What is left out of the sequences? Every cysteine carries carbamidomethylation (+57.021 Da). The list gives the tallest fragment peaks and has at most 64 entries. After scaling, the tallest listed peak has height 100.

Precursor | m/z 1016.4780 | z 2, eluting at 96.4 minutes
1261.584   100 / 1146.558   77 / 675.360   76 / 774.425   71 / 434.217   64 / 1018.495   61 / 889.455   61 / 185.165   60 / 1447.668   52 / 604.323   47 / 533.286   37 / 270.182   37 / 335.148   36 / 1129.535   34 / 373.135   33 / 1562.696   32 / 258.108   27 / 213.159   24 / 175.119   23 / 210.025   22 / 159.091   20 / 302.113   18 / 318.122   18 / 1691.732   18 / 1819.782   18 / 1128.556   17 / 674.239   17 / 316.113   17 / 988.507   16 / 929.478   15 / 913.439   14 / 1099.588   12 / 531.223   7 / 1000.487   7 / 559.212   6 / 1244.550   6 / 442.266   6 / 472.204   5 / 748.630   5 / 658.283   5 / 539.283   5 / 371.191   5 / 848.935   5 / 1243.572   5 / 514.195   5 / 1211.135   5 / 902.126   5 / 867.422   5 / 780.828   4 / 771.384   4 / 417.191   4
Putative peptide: IVGAEDWDQEDVAAVVCR [secure]
PTMs: only the fixed ones; Elemental formula: C86H134N24O31S; Intensity explained: 87%; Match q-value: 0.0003; Protein's organism: Salmo salar; Residues whose order the peaks leave open: I1-V2
Ions assigned: y1 at 175.119, y2 at 335.148, y3 at 434.217, y4 at 533.286, y5 at 604.323, y6 at 675.360, y7 at 774.425, y8 at 889.455, y9 at 1018.495, y10 at 1146.558, y11 at 1261.584, y12 at 1447.668, y13 at 1562.696, y14 at 1691.732, y16 at 1819.782, b2 at 213.159, b3 at 270.182, y2-NH3 at 318.122, y3-NH3 at 417.191, y9-H2O at 1000.487, y10-H2O at 1128.556, y10-NH3 at 1129.535, y11-H2O at 1243.572, y11-NH3 at 1244.550, a2 at 185.165, internal QE at 258.108, internal DW at 302.113, internal AED at 316.113, internal DQE at 373.135, internal QEDV at 472.204, internal WDQE at 559.212, immonium W at 159.091

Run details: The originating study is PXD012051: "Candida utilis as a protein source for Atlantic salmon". Source species: Salmo salar. Recorded for this sample: material: blood plasma. Proteolysis was carried out with trypsin. Data acquired on Q Exactive.